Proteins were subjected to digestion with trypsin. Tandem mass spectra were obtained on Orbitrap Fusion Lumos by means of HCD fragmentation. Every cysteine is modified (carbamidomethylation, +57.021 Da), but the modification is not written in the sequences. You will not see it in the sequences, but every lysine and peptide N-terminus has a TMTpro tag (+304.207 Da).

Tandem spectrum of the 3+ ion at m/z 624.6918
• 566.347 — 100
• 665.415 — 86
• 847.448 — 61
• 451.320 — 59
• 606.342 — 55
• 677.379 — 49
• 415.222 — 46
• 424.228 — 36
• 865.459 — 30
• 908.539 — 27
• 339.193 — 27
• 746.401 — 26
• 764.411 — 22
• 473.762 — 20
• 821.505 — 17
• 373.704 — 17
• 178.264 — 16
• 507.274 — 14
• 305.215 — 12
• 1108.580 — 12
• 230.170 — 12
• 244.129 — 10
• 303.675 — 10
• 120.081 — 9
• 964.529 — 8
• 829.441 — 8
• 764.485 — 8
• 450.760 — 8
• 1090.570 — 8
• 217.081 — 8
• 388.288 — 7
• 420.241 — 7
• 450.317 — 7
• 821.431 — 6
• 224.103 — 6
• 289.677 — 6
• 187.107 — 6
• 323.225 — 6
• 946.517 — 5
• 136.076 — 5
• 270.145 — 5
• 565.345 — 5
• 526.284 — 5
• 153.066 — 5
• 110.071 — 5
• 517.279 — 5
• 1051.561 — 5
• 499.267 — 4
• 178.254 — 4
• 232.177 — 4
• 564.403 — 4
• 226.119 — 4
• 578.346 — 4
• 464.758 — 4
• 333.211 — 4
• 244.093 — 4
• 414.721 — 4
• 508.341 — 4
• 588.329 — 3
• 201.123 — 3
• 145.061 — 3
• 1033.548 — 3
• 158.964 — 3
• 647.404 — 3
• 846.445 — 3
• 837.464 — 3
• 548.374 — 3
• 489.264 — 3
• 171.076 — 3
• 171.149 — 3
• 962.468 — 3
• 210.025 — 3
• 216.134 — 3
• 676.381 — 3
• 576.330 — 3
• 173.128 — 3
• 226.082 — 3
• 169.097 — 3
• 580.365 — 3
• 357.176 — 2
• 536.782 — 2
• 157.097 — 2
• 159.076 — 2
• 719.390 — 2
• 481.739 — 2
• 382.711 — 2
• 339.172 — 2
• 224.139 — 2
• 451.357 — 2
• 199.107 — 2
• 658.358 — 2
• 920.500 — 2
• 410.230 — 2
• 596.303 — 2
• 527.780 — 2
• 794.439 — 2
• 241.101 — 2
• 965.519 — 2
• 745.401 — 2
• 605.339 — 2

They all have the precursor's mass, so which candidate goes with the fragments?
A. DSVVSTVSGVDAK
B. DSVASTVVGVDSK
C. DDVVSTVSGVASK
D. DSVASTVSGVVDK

Candidate D: DSVASTVSGVVDK.

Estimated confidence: very strong, 99%
Peak annotations: 145.061 internal SG; 157.097 internal GV; 159.076 internal AS; 169.097 internal SV-H2O; 173.128 internal TV-CO; 187.107 internal SV; 201.123 internal TV; 226.119 internal VSG-H2O; 244.129 internal VSG; 305.215 intact tag; 333.211 y3++; 420.241 b1+; 451.320 y1+; 489.264 b2-H2O+; 507.274 b2+; 566.347 y2+; 578.346 a3+; 588.329 b3-H2O+; 606.342 b3+; 647.404 y3-H2O+; 665.415 y3+; 677.379 b4+; 746.401 b5-H2O+; 764.411 b5+; 764.485 y4+; 821.505 y5+; 837.464 a6+; 847.448 b6-H2O+; 865.459 b6+; 908.539 y6+; 946.517 b7-H2O+; 964.529 b7+; 1033.548 b8-H2O+; 1051.561 b8+; 1090.570 b9-H2O+; 1108.580 b9+